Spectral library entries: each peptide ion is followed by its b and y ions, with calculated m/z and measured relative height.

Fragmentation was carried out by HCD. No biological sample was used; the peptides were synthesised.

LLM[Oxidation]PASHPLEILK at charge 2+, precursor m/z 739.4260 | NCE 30
147.113	13	y(1)
227.175	33	b(2)
260.197	12	y(2)
373.281	5	y(3)
374.211	22	b(3)
468.779	2	y(8)²⁺
502.324	2	y(4)
504.298	3	y(9)²⁺
542.301	2	b(5)
552.824	26	y(10)²⁺
615.408	1	y(5)
626.342	41	y(11)²⁺
682.884	4	y(12)²⁺
712.460	30	y(6)
766.392	3	b(7)
849.519	8	y(7)
936.551	12	y(8)
1007.588	6	y(9)
1104.641	100	y(10)
1218.655	5	b(11)
1251.677	6	y(11)
1331.739	3	b(12)

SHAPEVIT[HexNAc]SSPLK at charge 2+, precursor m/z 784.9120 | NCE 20
225.098	51	b(2)
296.135	100	b(3)
531.314	3	y(5)
621.299	4	b(6)
655.317	3	b(11)²⁺
672.866	9	y(11)²⁺
734.383	3	b(7)
835.441	4	y(6)
948.525	4	y(7)
1047.593	3	y(8)
1273.689	78	y(10)
1344.726	38	y(11)

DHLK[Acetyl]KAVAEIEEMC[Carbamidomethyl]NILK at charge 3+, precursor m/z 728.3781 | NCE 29
147.113	31	y(1)
253.093	50	b(2)
260.197	25	y(2)
366.177	17	b(3)
368.211	7	b(6)²⁺
417.745	9	b(7)²⁺
453.264	9	b(8)²⁺
487.324	7	y(4)
517.785	57	b(9)²⁺
536.283	22	b(4)
574.327	24	b(10)²⁺
638.848	18	b(11)²⁺
647.354	36	y(5)
664.378	6	b(5)
703.370	9	b(12)²⁺
735.415	17	b(6)
778.395	36	y(6)
834.483	18	b(7)
905.520	16	b(8)
907.438	54	y(7)
962.469	6	b(16)²⁺
1034.563	30	b(9)
1036.480	100	y(8)
1149.564	39	y(9)
1278.607	17	y(10)
1349.644	18	y(11)

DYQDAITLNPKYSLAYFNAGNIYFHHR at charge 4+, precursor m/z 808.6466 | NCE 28
175.119	54	y(1)
225.122	8	y(3)²⁺
279.098	81	b(2)
312.178	58	y(2)
380.188	12	y(5)²⁺
407.156	38	b(3)
436.730	8	y(6)²⁺
449.237	50	y(3)
493.751	12	y(7)²⁺
522.183	31	b(4)
522.262	19	y(8)²⁺
557.781	27	y(9)²⁺
593.220	31	b(5)
596.305	50	y(4)
614.802	31	y(10)²⁺
688.336	31	y(11)²⁺
706.304	4	b(6)
733.369	19	y(18)³⁺
759.369	100	y(5)
769.868	27	y(12)²⁺
771.383	23	y(19)³⁺
805.387	23	y(13)²⁺
809.078	54	y(20)³⁺
861.929	8	y(14)²⁺
872.453	27	y(6)
904.134	12	y(23)³⁺
942.477	23	y(24)³⁺
974.136	8	b(25)³⁺
985.163	8	y(25)³⁺
986.495	46	y(7)
986.976	12	y(16)²⁺
1043.517	77	y(8)
1051.024	8	y(17)²⁺
1099.550	42	y(18)²⁺
1114.554	46	y(9)
1156.572	15	y(19)²⁺
1228.597	42	y(10)
1263.637	12	y(21)²⁺
1375.665	15	y(11)
1538.729	8	y(12)

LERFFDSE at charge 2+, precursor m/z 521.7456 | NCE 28
148.060	54	y(1)
235.092	49	y(2)
243.134	9	b(2)
399.235	13	b(3)
404.703	9	b(6)²⁺
448.219	5	b(7)²⁺
546.303	10	b(4)
693.372	33	b(5)
800.357	21	y(6)
808.399	100	b(6)
895.431	40	b(7)
929.400	18	y(7)

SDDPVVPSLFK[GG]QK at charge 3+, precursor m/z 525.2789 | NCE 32
147.113	4	y(1)
203.066	30	b(2)
275.171	7	y(2)
318.093	24	b(3)
332.692	4	y(4)²⁺
415.146	22	b(4)
481.277	57	y(7)²⁺
514.214	31	b(5)
517.309	21	y(3)
530.811	9	y(8)²⁺
613.283	24	b(6)
628.872	3	y(10)²⁺
664.378	37	y(4)
777.462	16	y(5)
797.368	2	b(8)
864.494	27	y(6)
961.547	100	y(7)
1060.615	10	y(8)

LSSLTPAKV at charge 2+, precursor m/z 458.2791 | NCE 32
118.086	18	y(1)
201.123	36	b(2)
246.181	29	y(2)
288.155	4	b(3)
317.218	6	y(3)
414.271	100	y(4)
515.319	44	y(5)
599.340	2	b(6)
628.403	10	y(6)
715.435	55	y(7)
798.472	3	b(8)
802.467	58	y(8)

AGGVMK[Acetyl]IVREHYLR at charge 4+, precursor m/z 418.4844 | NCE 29
129.066	9	b(2)
175.119	7	y(1)
186.087	2	b(3)
285.156	2	b(4)
288.203	1	y(2)
419.247	5	y(9)³⁺
437.238	6	y(6)²⁺
451.266	4	y(3)
462.927	22	y(10)³⁺
486.772	15	y(7)²⁺
495.950	4	y(11)³⁺
514.957	2	y(12)³⁺
533.964	3	y(13)³⁺
543.314	39	y(8)²⁺
588.325	3	y(4)
628.367	58	y(9)²⁺
693.887	100	y(10)²⁺
699.386	1	b(7)
717.368	3	y(5)
743.422	7	y(11)²⁺

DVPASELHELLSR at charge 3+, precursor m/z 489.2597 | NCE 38
175.119	31	y(1)
215.103	15	b(2)
262.151	17	y(2)
312.155	2	b(3)
375.235	30	y(3)
377.714	69	y(6)²⁺
383.193	4	b(4)
434.256	23	y(7)²⁺
488.319	62	y(4)
498.777	6	y(8)²⁺
542.293	38	y(9)²⁺
577.812	41	y(10)²⁺
617.362	100	y(5)
626.338	11	y(11)²⁺
754.421	80	y(6)
867.505	30	y(7)
996.547	10	y(8)
1083.579	22	y(9)
1154.616	13	y(10)